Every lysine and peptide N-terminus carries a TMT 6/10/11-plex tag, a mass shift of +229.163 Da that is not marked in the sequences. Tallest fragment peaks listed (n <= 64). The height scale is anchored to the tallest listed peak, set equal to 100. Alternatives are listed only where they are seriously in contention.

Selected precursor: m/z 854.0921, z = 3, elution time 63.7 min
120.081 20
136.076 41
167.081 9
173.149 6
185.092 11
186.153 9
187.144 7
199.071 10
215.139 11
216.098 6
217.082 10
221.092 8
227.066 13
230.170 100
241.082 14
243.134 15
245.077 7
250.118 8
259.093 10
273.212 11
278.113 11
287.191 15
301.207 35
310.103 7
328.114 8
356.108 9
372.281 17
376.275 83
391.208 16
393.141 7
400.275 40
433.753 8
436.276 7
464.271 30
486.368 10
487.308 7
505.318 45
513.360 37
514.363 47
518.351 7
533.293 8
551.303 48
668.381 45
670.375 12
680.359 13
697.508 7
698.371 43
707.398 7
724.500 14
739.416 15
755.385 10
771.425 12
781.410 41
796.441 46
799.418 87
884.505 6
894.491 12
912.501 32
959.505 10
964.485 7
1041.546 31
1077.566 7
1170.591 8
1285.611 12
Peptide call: AYSFTLEEDTTNYGAYEK (almost certain)
Mods: only the fixed ones
Calculated monoisotopic mass: 2559.2423 Da
Precursor mass error: +4.8 ppm
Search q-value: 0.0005
Taxon: Pisum sativum
Order not fixed by the main ion series: T10-N12
Fragment annotation: 376.275 [y1+]; 505.318 [y2+]; 668.381 [y3+]; 739.416 [y4+]; 796.441 [y5+]; 959.505 [y6+]; 301.207 [b1+]; 464.271 [b2+]; 551.303 [b3+]; 698.371 [b4+]; 799.418 [b5+]; 912.501 [b6+]; 1041.546 [b7+]; 1170.591 [b8+]; 1285.611 [b9+]; 487.308 [y2-H2O+]; 533.293 [b3-H2O+]; 680.359 [b4-H2O+]; 781.410 [b5-H2O+]; 894.491 [b6-H2O+]; 273.212 [a1+]; 436.276 [a2+]; 670.375 [a4+]; 771.425 [a5+]; 884.505 [a6+]; 187.144 [int TL-CO]; 199.071 [int DT-H2O]; 215.139 [int TL]; 216.098 [int TN]; 217.082 [int DT]; 221.092 [int YG]; 227.066 [int ED-H2O]; 241.082 [int EE-H2O]; 243.134 [int LE]; 245.077 [int ED]; 250.118 [int NY-CO]; 259.093 [int EE]; 278.113 [int NY]; 120.081 [imm(F)]; 136.076 [imm(Y)]; 230.170 [cleaved tag]

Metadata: Sample species: Lathyrus oleraceus subsp. oleraceus. Sample details: material: seed protein isolate. The peptides result from digestion with trypsin. The measurements used Q Exactive as the mass spectrometer and HCD for fragmentation.